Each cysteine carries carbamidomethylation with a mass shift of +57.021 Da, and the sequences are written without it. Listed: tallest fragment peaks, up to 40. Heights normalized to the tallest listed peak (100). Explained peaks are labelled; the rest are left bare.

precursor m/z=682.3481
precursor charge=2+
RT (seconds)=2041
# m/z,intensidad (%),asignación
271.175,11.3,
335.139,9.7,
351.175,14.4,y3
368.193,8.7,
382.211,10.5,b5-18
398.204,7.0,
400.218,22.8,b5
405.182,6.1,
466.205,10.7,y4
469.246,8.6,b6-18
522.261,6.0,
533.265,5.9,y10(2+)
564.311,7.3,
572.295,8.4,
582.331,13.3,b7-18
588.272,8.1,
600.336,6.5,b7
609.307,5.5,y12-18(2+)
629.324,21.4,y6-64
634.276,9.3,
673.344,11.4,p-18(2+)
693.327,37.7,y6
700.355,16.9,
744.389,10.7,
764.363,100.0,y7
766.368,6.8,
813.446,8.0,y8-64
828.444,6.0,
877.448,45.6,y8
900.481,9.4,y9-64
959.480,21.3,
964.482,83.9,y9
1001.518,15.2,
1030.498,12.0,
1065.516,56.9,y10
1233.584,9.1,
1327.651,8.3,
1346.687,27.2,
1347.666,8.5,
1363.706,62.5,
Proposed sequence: AGGLTSIANLDGM[+15.9949]K
Reliability: 99%
PTMs: oxidation on M13; Formula: C56H98N16O21S; Calculated monoisotopic mass: 1362.6813 Da; Precursor mass error: +0.2 ppm; Backbone bonds with an ion: 7 of 13; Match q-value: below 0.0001; Observed mass: 1362.682 Da; Stretches of unproven order: A1-L4, N9-L10, G12-K14

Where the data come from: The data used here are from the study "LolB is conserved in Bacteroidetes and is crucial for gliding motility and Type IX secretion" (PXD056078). The specimen is from Flavobacterium johnsoniae. Digestion of the proteins employed trypsin. The peptides were measured on timsTOF Pro.